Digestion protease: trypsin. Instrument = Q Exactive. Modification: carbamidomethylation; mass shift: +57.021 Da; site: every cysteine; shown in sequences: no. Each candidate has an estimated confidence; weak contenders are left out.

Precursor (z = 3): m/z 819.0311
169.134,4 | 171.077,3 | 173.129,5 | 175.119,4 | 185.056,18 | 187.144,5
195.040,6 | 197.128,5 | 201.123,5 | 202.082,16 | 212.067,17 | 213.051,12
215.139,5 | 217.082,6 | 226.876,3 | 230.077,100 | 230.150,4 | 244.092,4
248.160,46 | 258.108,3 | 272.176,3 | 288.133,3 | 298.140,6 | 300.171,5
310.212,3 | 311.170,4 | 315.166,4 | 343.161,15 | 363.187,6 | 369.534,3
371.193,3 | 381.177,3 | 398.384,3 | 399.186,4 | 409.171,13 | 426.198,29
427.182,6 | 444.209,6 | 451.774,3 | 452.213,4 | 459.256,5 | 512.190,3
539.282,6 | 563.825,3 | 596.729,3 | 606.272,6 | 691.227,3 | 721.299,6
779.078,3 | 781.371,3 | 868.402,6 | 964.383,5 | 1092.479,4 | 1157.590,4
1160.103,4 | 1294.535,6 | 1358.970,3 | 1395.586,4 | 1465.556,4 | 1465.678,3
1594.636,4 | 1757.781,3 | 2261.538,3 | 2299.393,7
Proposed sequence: DNLTLWTSETSDKNEDNEDTK
ID confidence: 99%
Mass error: +1.8 ppm
Share of listed intensity explained: 68%
Backbone bonds with an ion: 11 of 20
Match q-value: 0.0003
Precursor neutral mass: 2454.071 Da
Residues the ladder does not order: D1-N2, L5-E9, S11-D12, N14-E15, N17-E18, T20-K21
Marked peaks: 187.144 internal LT-CO | 197.128 internal LT-H2O | 202.082 a_2 | 212.067 b_2-H2O | 213.051 b_2-NH3 | 215.139 internal LT | 217.082 internal SE | 230.077 b_2 | 230.150 y_2-H2O | 244.092 internal NE | 248.160 y_2 | 272.176 internal LW-CO | 288.133 internal WT | 300.171 internal LW | 315.166 a_3 | 343.161 b_3 | 363.187 y_3 | 426.198 b_4-H2O | 427.182 b_4-NH3 | 444.209 b_4 | 539.282 b_5-H2O | 606.272 y_5 | 721.299 y_6 | 964.383 y_8 | 1092.479 y_9 | 1294.535 y_11 | 1395.586 y_12 | 1594.636 y_14-NH3